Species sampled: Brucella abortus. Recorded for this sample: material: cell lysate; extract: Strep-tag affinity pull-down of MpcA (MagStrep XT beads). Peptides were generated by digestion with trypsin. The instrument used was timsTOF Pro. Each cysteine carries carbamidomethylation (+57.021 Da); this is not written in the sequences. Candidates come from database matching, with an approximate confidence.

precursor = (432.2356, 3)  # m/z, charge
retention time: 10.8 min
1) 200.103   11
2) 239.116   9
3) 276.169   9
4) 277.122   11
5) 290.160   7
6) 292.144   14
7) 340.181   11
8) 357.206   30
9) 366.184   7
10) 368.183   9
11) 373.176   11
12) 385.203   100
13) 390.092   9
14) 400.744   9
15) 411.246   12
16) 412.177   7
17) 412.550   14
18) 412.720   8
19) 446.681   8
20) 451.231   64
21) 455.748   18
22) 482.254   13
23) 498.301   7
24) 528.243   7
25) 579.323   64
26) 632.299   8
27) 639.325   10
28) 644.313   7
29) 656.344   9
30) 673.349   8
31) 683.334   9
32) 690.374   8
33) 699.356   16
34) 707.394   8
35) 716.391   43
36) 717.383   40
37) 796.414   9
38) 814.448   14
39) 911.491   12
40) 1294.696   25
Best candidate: RPMPPHKFER
Certainty: high
PTMs: none
Molecular formula: C58H91N19O13S
Backbone bonds with an ion: 5 of 9
Species: Brucella abortus
Measured neutral mass: 1293.685 Da
Order not fixed by the main ion series: R1-M3, F8-R10
Identified fragments: KF internal (276.169); b5++ (290.160); a3 (357.206); b3 (385.203); y3 (451.231); y7++ (455.748); b4 (482.254); y4 (579.323); PHKFE internal (639.325); y5-NH3 (699.356); y5 (716.391); y6-NH3 (796.414)